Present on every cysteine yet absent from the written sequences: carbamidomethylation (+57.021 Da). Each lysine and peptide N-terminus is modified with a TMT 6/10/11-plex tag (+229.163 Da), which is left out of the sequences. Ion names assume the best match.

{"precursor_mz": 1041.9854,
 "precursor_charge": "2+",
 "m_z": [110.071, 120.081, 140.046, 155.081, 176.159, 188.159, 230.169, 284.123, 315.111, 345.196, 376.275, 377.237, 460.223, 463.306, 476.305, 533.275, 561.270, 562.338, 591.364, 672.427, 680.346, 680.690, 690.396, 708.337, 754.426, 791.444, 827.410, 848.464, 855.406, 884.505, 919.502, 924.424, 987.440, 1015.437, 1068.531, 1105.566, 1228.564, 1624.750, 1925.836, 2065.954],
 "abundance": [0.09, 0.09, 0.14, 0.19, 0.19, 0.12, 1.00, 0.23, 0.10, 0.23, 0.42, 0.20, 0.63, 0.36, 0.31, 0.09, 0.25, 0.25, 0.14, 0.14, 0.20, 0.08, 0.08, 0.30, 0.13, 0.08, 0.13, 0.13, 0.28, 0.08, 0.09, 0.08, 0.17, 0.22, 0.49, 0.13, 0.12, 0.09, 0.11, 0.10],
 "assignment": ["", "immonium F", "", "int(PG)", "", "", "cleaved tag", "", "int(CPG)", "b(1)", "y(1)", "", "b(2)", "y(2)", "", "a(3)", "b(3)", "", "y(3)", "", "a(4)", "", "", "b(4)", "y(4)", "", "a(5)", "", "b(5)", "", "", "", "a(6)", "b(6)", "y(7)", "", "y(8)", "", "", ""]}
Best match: DDTFFCPGCYQSK [confident, 99%]
Modified residues: only the fixed ones; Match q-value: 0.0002

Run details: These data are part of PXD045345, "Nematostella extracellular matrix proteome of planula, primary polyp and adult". Sample: Nematostella vectensis. Sample conditions: material: decellularized mesoglea (extracellular matrix). For digestion, trypsin was used. The instrument was Q Exactive.